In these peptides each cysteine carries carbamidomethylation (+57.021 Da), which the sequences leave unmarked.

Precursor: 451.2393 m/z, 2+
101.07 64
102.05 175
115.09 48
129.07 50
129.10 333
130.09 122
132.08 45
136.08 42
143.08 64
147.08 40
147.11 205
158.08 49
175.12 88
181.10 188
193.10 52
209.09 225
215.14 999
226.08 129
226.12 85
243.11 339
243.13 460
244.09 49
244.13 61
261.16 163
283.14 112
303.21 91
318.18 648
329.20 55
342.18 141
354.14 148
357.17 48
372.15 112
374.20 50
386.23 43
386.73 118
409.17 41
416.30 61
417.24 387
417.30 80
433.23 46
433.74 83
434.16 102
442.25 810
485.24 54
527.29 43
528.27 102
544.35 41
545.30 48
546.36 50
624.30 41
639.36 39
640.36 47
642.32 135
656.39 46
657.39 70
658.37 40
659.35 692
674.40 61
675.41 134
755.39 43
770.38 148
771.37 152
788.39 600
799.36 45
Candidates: {"LENQVGGGK": 0.99}
Molecular formula: C37H64N12O14
Share of listed intensity explained: 64%
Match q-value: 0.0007
Neutral mass: 900.464 Da
Stretches of unproven order: none
Identified fragments:
  147.11 y1
  261.16 y3
  318.18 y4
  417.24 y5
  659.35 y7
  788.39 y8
  243.13 b2
  357.17 b3
  485.24 b4
  129.10 y1-H2O
  130.09 y1-NH3
  642.32 y7-NH3
  770.38 y8-H2O
  771.37 y8-NH3
  215.14 a2
  226.08 int EN-H2O
  243.11 int NQ
  244.09 int EN
  342.18 int NQV
  354.14 int ENQ-H2O
  372.15 int ENQ
  101.07 imm Q
  102.05 imm E

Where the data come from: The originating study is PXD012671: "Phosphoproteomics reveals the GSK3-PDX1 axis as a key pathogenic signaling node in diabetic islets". The study covers Homo sapiens and Mus musculus. The sample: material: pancreatic islets. Digestion enzyme: trypsin. MS/MS on Q Exactive, fragmentation by HCD.